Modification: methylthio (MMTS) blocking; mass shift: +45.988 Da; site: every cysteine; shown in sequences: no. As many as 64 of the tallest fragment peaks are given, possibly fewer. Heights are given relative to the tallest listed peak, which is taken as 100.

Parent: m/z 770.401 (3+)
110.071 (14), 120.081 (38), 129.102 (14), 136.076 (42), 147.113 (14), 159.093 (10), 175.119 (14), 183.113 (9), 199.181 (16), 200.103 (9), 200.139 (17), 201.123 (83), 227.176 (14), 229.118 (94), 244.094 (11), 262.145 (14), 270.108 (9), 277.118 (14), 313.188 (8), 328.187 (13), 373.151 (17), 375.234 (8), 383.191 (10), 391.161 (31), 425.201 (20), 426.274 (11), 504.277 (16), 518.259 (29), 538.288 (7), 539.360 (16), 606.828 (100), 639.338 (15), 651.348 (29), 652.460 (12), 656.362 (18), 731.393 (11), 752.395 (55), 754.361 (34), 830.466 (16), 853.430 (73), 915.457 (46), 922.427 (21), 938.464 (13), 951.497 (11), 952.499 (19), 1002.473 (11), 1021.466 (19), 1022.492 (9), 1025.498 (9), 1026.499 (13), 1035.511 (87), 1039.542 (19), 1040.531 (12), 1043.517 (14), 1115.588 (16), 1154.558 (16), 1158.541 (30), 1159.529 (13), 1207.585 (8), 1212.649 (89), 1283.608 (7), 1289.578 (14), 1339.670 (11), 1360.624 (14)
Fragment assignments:
y1: 147.113
y3: 425.201
y4: 538.288
y5: 639.338
y6: 754.361
y7: 853.430
y8: 952.499
y9: 1039.542
y10: 1154.558
y11: 1283.608
b2: 227.176
b4: 426.274
b5: 539.360
y1-H2O: 129.102
b13-H2O: 1339.670
a2: 199.181
int LAQ: 313.188
Imm-Y: 136.076
Suggested sequence: LLAQLLGTSEEDSVVDTIYDK
Conf.: 99%
Calculated monoisotopic mass: 2308.1686 Da; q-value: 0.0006; Organism: Rattus norvegicus

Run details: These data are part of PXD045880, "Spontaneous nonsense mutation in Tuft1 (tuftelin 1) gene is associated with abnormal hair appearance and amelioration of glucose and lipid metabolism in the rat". This sample is of Rattus norvegicus origin. Conditions of this sample: strain: BXH6 recombinant inbred; material: liver; genotype: Tuft1 nonsense mutant. Protein digestion was performed with trypsin. For these measurements the instrument was Orbitrap Exploris 480 and fragmentation was done by HCD.